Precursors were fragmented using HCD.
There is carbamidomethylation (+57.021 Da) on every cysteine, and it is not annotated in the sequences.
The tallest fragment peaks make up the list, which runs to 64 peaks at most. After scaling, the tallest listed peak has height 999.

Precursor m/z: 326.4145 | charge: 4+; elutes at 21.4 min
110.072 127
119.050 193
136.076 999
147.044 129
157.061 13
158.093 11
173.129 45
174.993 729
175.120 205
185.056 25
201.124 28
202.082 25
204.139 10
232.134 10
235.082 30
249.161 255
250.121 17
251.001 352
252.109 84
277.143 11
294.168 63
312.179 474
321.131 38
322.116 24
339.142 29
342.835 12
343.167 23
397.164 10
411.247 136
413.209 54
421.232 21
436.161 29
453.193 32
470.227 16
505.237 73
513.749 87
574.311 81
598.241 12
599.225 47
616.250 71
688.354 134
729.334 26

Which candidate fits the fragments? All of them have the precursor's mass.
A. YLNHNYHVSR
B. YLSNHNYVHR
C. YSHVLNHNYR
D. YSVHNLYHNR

Answer: B

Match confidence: 99%
Ion assignments: 110.072 (H immonium), 136.076 (Y immonium), 158.093 (y1-NH3+), 173.129 (int(LS-CO)), 175.120 (y1+), 201.124 (int(LS)), 202.082 (int(SN)), 249.161 (a2+), 252.109 (int(NH)), 294.168 (y2-H2O+), 312.179 (y2+), 321.131 (int(SNH-H2O)), 339.142 (int(SNH)), 342.835 (y8+++), 411.247 (y3+), 413.209 (y6++), 470.227 (y7++), 505.237 (y8-NH3++), 513.749 (y8++), 574.311 (y4+), 688.354 (y5+), 729.334 (b6+)